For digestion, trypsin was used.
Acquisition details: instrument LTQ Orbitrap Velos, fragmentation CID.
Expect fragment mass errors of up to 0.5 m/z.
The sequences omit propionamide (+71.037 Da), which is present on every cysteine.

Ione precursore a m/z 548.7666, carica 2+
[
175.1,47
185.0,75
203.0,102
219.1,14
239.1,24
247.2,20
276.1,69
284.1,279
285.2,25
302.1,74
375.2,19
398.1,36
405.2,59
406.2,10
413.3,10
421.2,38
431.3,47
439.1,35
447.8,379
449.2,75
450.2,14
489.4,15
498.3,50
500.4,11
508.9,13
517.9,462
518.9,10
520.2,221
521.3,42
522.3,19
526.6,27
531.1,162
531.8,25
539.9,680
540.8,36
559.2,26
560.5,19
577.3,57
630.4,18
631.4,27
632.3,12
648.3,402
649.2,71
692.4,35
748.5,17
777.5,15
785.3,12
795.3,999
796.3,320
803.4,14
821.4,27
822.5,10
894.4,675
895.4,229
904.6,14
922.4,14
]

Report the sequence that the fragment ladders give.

Precursor m/z = 548.7666, charge = 2+, neutral mass = 1095.519 Da.

y series, C-terminal residue first, counted from water plus a proton (19.018):
y2 276.1: +257.1 = perhaps A + W, or E + K/Q, or R + T (order unknown)
y3 405.2: +129.1 = E
y4 520.2: +115.0 = D
y5 648.3: +128.1 = K/Q
y6 795.3: +147.0 = F
y7 894.4: +99.1 = V
Remaining mass between the last y ion and MH+: 202.1 = perhaps A + M, or D + S, or T + T (order unknown)

b ions read from the N-terminal end; the starting point is a proton (1.007):
b2 203.0: +202.0 = perhaps A + M, or D + S, or T + T (order unknown)
b3 302.1: +99.1 = V
b4 449.2: +147.1 = F
b5 577.3: +128.1 = K/Q
b6 692.4: +115.1 = D
b7 821.4: +129.0 = E
b8 922.4: +101.0 = T
MH+ less water exceeds the last b ion by 156.1, corresponding to R

Together the steps give (202.0 Da)VF(K/Q)DETR, with each open stretch written as its mass.

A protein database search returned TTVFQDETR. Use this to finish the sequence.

202.0 Da is TT, whose residues add up to 202.095.
Calculated mass 1095.520 Da; observed 1095.519 Da.

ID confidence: 0.99
Peak annotations:
m/z 185.0: b2-H2O
m/z 203.0: b2
m/z 276.1: y2
m/z 284.1: b3-H2O
m/z 302.1: b3
m/z 398.1: y6++
m/z 405.2: y3
m/z 406.2: y3 M+1
m/z 421.2: a4
m/z 431.3: b4-H2O
m/z 447.8: y7++
m/z 449.2: b4
m/z 450.2: b4 M+1
m/z 498.3: y8++
m/z 520.2: y4
m/z 521.3: y4 M+1
m/z 539.9: precursor-H2O++
m/z 559.2: b5-H2O
m/z 577.3: b5
m/z 648.3: y5
m/z 649.2: y5 M+1
m/z 692.4: b6
m/z 795.3: y6
m/z 796.3: y6 M+1
m/z 821.4: b7
m/z 822.5: b7 M+1
m/z 894.4: y7
m/z 895.4: y7 M+1
m/z 922.4: b8